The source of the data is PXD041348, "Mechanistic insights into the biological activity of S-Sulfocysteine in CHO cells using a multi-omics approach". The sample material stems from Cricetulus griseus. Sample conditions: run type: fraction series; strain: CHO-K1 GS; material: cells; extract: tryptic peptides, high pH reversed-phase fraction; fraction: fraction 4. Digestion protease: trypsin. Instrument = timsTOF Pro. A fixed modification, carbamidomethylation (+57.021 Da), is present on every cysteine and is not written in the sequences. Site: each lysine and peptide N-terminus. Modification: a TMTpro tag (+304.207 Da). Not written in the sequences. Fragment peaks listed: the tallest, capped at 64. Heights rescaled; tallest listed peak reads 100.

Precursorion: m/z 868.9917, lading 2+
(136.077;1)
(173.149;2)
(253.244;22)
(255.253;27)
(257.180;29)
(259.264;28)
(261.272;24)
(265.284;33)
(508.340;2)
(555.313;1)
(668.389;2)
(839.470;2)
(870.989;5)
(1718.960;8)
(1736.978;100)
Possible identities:
1. YSIGNGSVFGK 90%
Modified residues: only the fixed ones; Calculated monoisotopic mass: 1735.9754 Da; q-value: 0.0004; Protein: Malate dehydrogenase (Mdh1, G3HDQ2); Residues: 22-32; Organism: Cricetulus griseus; Termini: one end was not made by the enzyme; Stretches of unproven order: Y1-S2, G4-N5, G6-F9, G10-K11
Identified fragments: 136.077 is imm(Y), 508.340 is y2, 555.313 is b2, 668.389 is b3, 839.470 is b5, 1736.978 is prec